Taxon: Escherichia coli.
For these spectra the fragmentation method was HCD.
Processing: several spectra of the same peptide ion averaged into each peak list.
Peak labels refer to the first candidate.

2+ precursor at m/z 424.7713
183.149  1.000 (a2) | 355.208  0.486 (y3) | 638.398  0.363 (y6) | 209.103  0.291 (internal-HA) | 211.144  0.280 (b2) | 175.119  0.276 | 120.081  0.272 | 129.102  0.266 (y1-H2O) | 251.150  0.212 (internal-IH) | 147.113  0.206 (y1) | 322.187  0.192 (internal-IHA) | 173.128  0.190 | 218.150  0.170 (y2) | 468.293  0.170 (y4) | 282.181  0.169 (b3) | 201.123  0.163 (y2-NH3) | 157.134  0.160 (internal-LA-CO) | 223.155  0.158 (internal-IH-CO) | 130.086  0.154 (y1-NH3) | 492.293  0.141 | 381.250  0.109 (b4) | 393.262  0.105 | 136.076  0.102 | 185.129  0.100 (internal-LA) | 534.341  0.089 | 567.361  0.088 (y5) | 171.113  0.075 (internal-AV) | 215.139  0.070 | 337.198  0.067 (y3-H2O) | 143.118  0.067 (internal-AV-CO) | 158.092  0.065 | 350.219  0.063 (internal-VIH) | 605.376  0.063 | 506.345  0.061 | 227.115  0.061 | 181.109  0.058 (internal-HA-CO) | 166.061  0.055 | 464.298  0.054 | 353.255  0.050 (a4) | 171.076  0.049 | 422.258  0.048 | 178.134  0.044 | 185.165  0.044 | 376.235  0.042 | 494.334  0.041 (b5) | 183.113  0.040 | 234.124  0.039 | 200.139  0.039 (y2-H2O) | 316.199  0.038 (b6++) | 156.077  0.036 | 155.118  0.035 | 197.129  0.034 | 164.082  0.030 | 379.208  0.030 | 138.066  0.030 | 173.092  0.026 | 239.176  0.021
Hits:
#1 PLAVIHAK (confidence 0.99)
PTMs: none; Monoisotopic mass: 847.5280 Da; Protein match: Thymidine phosphorylase (deoA, P07650); Protein's organism: Escherichia coli